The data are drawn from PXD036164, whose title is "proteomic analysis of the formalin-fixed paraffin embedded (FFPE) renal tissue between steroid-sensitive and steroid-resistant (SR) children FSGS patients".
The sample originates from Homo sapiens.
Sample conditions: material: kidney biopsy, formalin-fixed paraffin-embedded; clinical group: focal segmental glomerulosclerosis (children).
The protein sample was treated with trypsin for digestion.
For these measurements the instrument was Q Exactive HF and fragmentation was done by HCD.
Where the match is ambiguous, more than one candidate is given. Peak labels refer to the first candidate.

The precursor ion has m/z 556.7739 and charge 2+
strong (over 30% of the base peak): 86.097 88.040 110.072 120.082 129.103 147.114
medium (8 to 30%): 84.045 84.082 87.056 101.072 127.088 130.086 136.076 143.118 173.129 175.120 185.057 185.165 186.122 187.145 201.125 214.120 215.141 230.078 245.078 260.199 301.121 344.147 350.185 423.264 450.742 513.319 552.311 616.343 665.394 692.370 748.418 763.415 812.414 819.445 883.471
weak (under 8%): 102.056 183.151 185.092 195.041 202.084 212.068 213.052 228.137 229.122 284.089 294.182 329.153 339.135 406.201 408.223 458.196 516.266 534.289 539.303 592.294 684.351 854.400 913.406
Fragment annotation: y1 +K = 147.114 | y2 +L = 260.199 | y3 +Y = 423.264 | y4 +E = 552.311 | y5 +L = 665.394 | y6 +M[Oxidation] = 812.414 | y7 +A = 883.471 | b2 +DN = 230.078 | b3 +A = 301.121 | y1-H2O = 129.103 | y1-NH3 = 130.086 | y4-H2O = 534.289 | b2-H2O = 212.068 | b2-NH3 = 213.052 | b3-NH3 = 284.089 | a1 = 88.040 | a2 = 202.084 | int. LEY = 406.201 | E-H2O immonium = 84.045 | K-NH3 immonium = 84.082 | L/I immonium = 86.097 | N immonium = 87.056 | E immonium = 102.056 | Y immonium = 136.076
Best candidate: DNAM[Oxidation]LEYLK (near certain, 99%)
Theoretical neutral mass: 1111.5220 Da | Matched intensity: 48% | Bonds covered: 7 of 8 | Protein match: Ezrin (EZR, P15311) | Precursor neutral mass: 1111.533 Da | Residues the ladder does not order: D1-N2